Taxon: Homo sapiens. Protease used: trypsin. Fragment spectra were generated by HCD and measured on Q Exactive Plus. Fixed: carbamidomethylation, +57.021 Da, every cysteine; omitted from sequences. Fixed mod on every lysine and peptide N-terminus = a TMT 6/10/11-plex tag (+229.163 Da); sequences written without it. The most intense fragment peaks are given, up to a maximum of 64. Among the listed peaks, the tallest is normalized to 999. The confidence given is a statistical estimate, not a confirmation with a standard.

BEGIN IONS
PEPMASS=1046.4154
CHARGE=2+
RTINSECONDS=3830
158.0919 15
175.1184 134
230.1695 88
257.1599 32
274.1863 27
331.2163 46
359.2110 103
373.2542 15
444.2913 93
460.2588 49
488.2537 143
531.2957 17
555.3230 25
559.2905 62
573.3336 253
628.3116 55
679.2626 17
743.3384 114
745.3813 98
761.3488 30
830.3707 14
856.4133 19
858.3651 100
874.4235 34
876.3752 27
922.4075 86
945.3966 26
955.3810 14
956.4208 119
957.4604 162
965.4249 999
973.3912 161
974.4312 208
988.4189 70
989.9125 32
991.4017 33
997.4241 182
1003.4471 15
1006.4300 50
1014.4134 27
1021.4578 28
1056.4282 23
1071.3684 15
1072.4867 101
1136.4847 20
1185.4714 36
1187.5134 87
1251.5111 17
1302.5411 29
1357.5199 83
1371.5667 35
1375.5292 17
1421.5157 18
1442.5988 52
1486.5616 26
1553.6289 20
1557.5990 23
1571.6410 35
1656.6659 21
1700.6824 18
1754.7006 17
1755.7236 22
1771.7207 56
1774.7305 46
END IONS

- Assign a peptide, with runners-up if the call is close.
  EEAS(ph)DDDM(ox)EGDEAVVR
Certainty: 0.99

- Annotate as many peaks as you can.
  175.1184 = y1; 274.1863 = y2; 373.2542 = y3; 444.2913 = y4; 573.3336 = y5; 745.3813 = y7; 874.4235 = y8; 1021.4578 = y9; 1136.4847 = y10; 1251.5111 = y11; 359.2110 = b1; 488.2537 = b2; 559.2905 = b3; 1071.3684 = b7; 158.0919 = y1-NH3; 257.1599 = y2-NH3; 555.3230 = y5-H2O; 856.4133 = y8-H2O; 957.4604 = y9-CH4SO; 1003.4471 = y9-H2O; 1072.4867 = y10-CH4SO; 1187.5134 = y11-CH4SO; 1302.5411 = y12-CH4SO; 628.3116 = b4-H3PO4; 743.3384 = b5-H3PO4; 858.3651 = b6-H3PO4; 973.3912 = b7-H3PO4; 1421.5157 = b11-H3PO4; 331.2163 = a1; 460.2588 = a2; 531.2957 = a3; 997.4241 = prec-H3PO4++; 1014.4134 = prec-CH4SO++; 230.1695 = intact tag

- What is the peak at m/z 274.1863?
  m/z 274.1863 is y2: the last 2 residues (VR), charge 1+.

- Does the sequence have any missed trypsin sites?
  Missed sites: 0.

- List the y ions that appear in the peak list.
  y1, y2, y3, y4, y5, y7, y8, y9, y10 and y11.

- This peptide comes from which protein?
  U5 small nuclear ribonucleoprotein 200 kDa helicase (SNRNP200, O75643), residues 222 to 237.